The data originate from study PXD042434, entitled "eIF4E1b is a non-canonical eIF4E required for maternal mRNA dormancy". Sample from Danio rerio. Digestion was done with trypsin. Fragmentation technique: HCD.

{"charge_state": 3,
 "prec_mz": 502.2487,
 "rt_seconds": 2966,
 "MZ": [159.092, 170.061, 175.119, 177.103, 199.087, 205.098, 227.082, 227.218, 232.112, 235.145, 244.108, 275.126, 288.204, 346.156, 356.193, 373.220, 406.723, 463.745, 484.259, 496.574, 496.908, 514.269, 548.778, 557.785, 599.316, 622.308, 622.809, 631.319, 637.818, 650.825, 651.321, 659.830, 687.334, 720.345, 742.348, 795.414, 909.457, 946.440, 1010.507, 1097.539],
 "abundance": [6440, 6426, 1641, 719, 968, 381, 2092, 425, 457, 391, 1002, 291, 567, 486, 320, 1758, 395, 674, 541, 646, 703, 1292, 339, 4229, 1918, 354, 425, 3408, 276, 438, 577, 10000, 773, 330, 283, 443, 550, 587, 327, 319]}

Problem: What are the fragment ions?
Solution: 175.119 is y(1) +R, 373.220 is y(3) +PT, 599.316 is y(5) +PE, 406.723 is y(7)(2+) +GR, 463.745 is y(8)(2+) +N, 514.269 is y(9)(2+) +T, 557.785 is y(10)(2+) +S, 631.319 is y(11)(2+) +F, 659.830 is y(12)(2+) +G, 244.108 is b(2) +WG, 356.193 is y(3)-NH3, 795.414 is y(7)-NH3, 909.457 is y(8)-NH3, 1010.507 is y(9)-NH3, 1097.539 is y(10)-NH3, 548.778 is y(10)-H2O(2+), 622.308 is y(11)-H2O(2+), 622.809 is y(11)-NH3(2+), 650.825 is y(12)-H2O(2+), 651.321 is y(12)-NH3(2+), 496.574 is precursor-NH3(3+), 177.103 is int(GF-CO), 205.098 is int(GF), 159.092 is imm W, 496.908 is precursor-NH3(3+) M+1

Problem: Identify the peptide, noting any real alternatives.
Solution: WGFSTNGRPEPTR
Chance of being right: 0.99